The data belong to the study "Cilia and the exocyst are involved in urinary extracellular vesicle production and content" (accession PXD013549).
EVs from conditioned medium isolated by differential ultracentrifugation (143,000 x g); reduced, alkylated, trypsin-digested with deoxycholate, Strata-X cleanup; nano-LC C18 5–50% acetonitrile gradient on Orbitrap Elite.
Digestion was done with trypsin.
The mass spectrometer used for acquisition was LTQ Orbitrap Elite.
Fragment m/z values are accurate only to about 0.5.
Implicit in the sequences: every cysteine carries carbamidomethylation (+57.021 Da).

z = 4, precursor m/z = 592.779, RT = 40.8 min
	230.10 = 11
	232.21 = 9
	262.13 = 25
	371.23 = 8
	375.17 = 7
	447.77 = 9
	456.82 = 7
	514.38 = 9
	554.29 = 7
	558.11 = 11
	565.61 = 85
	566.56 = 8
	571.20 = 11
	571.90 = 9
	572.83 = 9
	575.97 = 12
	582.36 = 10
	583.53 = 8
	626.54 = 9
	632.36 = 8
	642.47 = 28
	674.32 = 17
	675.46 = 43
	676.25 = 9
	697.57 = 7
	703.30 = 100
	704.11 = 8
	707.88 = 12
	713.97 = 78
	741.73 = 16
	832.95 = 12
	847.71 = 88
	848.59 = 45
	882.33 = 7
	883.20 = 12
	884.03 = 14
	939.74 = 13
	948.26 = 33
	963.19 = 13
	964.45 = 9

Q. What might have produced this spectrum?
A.
1. TKDVCAPGGDHTRPSDLSPDDK	0.99

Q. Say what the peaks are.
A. b2 at 230.10, y2 at 262.13, y12+++ at 456.82, b18+++ at 632.36, y18+++ at 642.47, y6 at 674.32, y19+++ or b6 at 675.46, b20+++ at 703.30, y20+++ at 713.97, y13++ or b21+++ at 741.73, y16++ or b16++ at 847.71, y17++ at 883.20, b18++ at 948.26, y18++ at 963.19